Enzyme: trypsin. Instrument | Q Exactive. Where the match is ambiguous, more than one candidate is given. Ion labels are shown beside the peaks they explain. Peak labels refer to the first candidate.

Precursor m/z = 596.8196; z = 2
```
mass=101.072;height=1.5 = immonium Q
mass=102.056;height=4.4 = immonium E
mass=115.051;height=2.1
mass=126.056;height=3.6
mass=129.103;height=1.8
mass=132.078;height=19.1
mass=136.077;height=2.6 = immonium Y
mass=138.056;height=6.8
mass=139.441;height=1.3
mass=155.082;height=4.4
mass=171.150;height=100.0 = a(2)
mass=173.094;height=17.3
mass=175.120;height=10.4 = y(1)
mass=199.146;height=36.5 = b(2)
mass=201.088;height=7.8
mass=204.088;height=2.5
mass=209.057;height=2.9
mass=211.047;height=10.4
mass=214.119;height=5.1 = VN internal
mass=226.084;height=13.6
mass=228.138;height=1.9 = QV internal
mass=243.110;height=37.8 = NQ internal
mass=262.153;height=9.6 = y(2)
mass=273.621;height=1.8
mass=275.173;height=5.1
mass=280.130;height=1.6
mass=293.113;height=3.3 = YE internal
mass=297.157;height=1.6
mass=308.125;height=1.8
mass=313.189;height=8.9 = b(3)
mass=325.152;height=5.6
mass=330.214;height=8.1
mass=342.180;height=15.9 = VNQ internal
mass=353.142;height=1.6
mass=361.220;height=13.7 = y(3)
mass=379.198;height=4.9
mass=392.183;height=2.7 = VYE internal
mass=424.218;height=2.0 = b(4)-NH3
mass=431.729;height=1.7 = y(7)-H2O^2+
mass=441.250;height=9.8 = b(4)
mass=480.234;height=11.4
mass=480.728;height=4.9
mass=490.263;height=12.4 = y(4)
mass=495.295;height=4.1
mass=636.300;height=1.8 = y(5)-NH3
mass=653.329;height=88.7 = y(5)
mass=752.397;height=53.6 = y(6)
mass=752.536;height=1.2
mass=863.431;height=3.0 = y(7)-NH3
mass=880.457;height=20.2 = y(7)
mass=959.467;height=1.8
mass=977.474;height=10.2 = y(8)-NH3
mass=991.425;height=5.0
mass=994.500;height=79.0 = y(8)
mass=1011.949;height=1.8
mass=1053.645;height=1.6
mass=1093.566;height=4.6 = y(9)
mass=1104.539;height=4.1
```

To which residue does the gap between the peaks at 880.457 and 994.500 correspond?
The gap amounts to 114.043; the matching residue is asparagine (N) at residue mass 114.043.

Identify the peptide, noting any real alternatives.
VVNQVYEVSR
Match confidence: 0.99

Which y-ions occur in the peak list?
y1, y2, y3, y4, y5, y6, y7, y8 and y9.

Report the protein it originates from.
Putative ATP-binding protein YdiF (ydiF, O05519), residues 225 to 234.

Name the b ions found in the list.
b2, b3 and b4.

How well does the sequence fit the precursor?
Calc. m/z 596.8197, error -0.1 ppm.